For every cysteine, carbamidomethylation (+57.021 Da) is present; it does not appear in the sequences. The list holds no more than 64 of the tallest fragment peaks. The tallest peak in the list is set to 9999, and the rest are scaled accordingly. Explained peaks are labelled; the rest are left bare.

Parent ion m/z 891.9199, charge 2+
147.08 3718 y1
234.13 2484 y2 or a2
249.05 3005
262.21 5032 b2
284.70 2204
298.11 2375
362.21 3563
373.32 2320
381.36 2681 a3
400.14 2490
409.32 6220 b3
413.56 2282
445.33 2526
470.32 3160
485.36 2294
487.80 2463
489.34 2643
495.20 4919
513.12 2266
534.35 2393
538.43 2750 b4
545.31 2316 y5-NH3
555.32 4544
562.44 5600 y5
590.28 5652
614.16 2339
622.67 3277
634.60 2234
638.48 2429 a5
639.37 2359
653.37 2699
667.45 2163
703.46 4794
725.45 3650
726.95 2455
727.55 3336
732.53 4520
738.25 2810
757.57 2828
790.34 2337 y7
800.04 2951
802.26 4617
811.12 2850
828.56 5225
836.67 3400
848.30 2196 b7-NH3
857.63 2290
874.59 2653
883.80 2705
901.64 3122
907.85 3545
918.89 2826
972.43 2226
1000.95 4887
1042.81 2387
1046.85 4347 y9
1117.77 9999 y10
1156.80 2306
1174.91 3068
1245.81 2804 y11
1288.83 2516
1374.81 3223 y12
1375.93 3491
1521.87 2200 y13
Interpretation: M[+15.9949]NFEQAQQEVNTLSK [99%]
Modifications: oxidation on M1
Elemental formula: C74H119N21O28S
Theoretical neutral mass: 1781.8254 Da
Error: -0.1 ppm
Intensity explained: 29%
Backbone bonds with an ion: 8 of 14
From protein: Acyl-CoA-binding protein (DR_0166, Q9RXY8)
Residues: 1-15
Taxon: Deinococcus radiodurans
Measured neutral mass: 1781.825 Da
Stretches of unproven order: M1-N2, E9-V10, N11-S14

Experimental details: Protein digestion was performed with trypsin. Fragmentation | HCD. Expect fragment mass errors of up to 0.5 m/z.